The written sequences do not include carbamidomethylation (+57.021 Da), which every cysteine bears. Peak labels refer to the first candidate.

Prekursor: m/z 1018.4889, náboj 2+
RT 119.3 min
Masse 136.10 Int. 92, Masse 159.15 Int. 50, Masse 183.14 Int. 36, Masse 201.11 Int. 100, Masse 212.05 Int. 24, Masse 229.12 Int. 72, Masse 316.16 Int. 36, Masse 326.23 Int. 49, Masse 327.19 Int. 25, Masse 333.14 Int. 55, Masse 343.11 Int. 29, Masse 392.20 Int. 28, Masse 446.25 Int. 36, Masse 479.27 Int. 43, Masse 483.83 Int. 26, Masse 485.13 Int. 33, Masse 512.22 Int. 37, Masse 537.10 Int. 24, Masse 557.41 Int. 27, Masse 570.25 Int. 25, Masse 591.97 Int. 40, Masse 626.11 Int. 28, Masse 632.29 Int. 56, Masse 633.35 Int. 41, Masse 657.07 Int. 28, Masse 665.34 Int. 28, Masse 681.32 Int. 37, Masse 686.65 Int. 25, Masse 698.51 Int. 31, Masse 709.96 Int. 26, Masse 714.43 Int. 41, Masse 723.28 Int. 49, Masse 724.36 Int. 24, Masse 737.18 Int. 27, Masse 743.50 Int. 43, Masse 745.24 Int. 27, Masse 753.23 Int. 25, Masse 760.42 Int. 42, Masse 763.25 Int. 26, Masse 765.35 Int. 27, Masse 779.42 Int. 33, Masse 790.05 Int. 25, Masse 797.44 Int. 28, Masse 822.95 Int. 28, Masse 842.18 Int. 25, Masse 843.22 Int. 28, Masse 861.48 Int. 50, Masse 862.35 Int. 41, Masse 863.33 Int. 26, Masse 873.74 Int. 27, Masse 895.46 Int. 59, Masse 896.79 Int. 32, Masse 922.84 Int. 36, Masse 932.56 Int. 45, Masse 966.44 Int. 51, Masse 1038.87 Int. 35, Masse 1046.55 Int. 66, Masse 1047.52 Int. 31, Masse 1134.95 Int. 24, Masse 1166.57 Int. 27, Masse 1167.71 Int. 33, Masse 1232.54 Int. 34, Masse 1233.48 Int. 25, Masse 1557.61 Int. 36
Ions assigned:
* 333.14 = y2
* 446.25 = y3
* 632.29 = y4
* 760.42 = y6
* 861.48 = y7
* 932.56 = y8
* 1046.55 = y9
* 1232.54 = y10
* 1557.61 = y13
* 779.42 = y13^2+
* 822.95 = y14^2+
* 229.12 = b2
* 392.20 = b3
* 479.27 = b4
* 212.05 = b2-NH3
* 201.11 = a2
* 136.10 = imm Y
* 159.15 = imm W
* 1047.52 = y9 isotope
* 1233.48 = y10 isotope
Candidate: EVYSPNNWNATGAWLWK (near certain)
Modified residues: none
Elemental formula: C96H130N24O26
Monoisotopic mass: 2034.9588 Da
Intensity explained: 40%
Cleavages seen: 11 of 16
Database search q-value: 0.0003

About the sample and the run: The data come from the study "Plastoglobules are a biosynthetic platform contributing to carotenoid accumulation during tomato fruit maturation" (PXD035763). Sample: Solanum lycopersicum. The peptides come from proteins digested with trypsin. The peptides were measured on Orbitrap Exploris 480. Low-resolution MS/MS; allow 0.5 m/z on fragment masses.